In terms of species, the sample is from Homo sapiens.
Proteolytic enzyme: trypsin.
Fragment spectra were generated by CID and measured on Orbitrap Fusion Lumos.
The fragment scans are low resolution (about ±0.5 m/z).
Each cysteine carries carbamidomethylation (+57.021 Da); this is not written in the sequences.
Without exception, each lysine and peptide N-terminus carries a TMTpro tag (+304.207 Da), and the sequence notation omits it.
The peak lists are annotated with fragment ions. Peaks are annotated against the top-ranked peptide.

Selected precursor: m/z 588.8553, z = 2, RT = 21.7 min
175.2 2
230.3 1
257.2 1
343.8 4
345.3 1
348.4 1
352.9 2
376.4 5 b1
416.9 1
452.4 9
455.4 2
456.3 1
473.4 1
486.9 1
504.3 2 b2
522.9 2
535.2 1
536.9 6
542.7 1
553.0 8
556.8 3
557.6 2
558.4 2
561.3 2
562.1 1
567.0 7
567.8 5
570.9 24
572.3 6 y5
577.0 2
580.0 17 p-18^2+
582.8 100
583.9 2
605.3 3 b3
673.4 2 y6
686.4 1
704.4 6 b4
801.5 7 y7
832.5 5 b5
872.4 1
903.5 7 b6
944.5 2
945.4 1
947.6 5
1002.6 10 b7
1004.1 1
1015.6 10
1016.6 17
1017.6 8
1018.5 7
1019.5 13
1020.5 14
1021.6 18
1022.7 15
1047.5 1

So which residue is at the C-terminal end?
It is arginine (R).

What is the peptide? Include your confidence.
AQTVQAVR (0.99)

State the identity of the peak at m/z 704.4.
m/z 704.4, ion b4, the first 4 residues (AQTV), charge 1+.

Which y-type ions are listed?
y5, y6 and y7.

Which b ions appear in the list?
b1, b2, b3, b4, b5, b6 and b7.